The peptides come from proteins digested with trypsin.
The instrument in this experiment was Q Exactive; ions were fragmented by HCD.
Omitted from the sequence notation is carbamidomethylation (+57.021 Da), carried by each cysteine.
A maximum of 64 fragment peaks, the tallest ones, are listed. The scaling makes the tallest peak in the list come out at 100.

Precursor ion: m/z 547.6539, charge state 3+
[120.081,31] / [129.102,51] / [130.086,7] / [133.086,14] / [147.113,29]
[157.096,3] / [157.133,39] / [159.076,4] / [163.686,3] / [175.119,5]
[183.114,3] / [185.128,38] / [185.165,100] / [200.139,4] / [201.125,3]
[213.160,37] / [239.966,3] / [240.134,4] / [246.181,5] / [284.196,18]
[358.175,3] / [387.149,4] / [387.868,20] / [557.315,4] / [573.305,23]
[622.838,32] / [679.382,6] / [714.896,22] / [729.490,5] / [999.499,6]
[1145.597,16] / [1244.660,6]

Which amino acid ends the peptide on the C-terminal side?
Lysine (K).

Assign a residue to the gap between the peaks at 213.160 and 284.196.
Peak-to-peak difference 71.036; matches alanine (A), residue mass 71.037.

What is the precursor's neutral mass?
From (m/z − 1.00728) × 3 we get 1639.940 Da.

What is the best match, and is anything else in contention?
VIAIVGDDEKIELVK
P(correct): 0.99
Other contenders: none close

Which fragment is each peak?
147.113 -> y1; 246.181 -> y2; 729.490 -> y6; 1145.597 -> y10; 573.305 -> y10++; 1244.660 -> y11; 622.838 -> y11++; 679.382 -> y12++; 714.896 -> y13++; 213.160 -> b2; 284.196 -> b3; 129.102 -> y1-H2O; 130.086 -> y1-NH3; 185.165 -> a2; 157.096 -> internal-VG; 157.133 -> internal-IA-CO; 185.128 -> internal-IA; 387.149 -> internal-VGDD

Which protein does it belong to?
Enoyl reductase (ER) domain-containing protein (TRIADDRAFT_52178, B3RLZ5, Trichoplax adhaerens), residues 174 to 188.

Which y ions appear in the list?
y1, y2, y6, y10, y11, y12 and y13.

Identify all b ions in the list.
b2 and b3.